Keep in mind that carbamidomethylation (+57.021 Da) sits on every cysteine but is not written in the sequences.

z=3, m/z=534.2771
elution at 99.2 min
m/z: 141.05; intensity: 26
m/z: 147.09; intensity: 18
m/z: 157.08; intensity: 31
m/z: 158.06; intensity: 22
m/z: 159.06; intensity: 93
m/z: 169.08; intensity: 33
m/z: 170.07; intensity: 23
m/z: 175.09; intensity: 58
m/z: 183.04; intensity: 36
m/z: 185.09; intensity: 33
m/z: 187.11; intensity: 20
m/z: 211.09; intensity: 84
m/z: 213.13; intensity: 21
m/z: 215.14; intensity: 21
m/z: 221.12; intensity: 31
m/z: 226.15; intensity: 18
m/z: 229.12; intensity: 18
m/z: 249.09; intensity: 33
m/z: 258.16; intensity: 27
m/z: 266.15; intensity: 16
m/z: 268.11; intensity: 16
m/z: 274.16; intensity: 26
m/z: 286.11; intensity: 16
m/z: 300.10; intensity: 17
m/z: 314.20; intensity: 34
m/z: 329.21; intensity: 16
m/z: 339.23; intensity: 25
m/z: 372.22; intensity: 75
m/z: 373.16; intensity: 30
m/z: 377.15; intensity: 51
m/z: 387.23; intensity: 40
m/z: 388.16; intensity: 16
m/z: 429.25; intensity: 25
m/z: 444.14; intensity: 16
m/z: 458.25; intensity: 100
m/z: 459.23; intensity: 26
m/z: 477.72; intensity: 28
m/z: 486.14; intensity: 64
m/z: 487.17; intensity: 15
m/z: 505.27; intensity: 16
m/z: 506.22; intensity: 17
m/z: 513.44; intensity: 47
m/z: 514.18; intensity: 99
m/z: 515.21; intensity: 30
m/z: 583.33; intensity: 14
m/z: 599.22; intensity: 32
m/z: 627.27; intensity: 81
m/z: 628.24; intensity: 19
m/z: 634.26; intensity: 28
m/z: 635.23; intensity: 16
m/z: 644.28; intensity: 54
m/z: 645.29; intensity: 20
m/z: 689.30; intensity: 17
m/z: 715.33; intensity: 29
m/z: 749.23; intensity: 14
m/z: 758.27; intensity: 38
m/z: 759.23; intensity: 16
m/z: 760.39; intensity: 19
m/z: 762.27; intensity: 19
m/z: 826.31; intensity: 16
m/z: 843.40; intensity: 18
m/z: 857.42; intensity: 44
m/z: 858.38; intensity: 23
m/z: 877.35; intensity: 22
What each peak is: 175.09 is y1 +R; 274.16 is y2 +V; 387.23 is y3 +I; 458.25 is y4 +A; 644.28 is y5 +W; 715.33 is y6 +A; 843.40 is y7 +Q; 249.09 is b2 +(pyro)-QH; 377.15 is b3 +Q; 514.18 is b4 +H; 627.27 is b5 +L; 314.20 is b5²⁺; 758.27 is b6 +M; 444.14 is b7²⁺ +Q; 157.08 is y1-H2O; 221.12 is a2; 159.06 is imm(W); 459.23 is y4 13C; 515.21 is b4 13C; 628.24 is b5 13C; 645.29 is y5 13C; 759.23 is b6 13C
Best candidate: (pyro)-QHQHLMQAWAIVR (99%)
Modifications: cyclisation to pyroglutamate on the N-terminus
Molecular formula: C72H109N23O17S
Theoretical neutral mass: 1599.8093 Da
Explained intensity: 46%
Cleavages seen: 11 of 12
From protein: Arginine--tRNA ligase (argS, Q8XCH2)
Residues: 341-353
Protein's organism: Escherichia coli
Precursor neutral mass: 1599.809 Da
Order not shown by the fragments: Q1-H2

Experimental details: Sample: Escherichia coli. The sample: material: cells. The proteins were cleaved with trypsin. Acquisition was done on Orbitrap Fusion Lumos. Low-resolution MS/MS; allow 0.5 m/z on fragment masses.